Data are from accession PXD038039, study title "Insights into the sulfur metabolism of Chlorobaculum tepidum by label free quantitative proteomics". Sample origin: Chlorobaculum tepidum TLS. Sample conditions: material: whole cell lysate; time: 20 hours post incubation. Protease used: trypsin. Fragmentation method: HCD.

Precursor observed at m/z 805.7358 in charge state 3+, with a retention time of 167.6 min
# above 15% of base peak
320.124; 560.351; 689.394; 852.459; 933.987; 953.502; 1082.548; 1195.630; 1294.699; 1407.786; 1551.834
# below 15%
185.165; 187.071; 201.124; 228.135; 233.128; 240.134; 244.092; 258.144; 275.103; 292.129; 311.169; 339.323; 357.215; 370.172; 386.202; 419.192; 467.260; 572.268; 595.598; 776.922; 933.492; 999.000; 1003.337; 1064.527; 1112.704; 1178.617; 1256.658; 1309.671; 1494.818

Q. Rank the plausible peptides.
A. DGFVMGEGAGSLVIETYESAVKR
Chance of being right: 99%

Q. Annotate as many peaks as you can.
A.
int. GE 187.071
int. SL 201.124
int. GSL-H2O 240.134
int. GEG 244.092
int. GSL 258.144
a3 292.129
b3 320.124
int. GSLV 357.215
b4 419.192
y5 560.351
y6 689.394
y7 852.459
y18^2 933.492
y18^2 iso1 933.987
y8 953.502
y19^2 999.000
y9-H2O 1064.527
y9 1082.548
y10 1195.630
y11 1294.699
y12 1407.786
y13 1494.818
y14 1551.834

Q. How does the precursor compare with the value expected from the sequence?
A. Since the calculated m/z is 805.7335, the error works out to +2.8 ppm.

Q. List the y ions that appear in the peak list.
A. y5, y6, y7, y8, y9, y10, y11, y12, y13, y14, y18 and y19.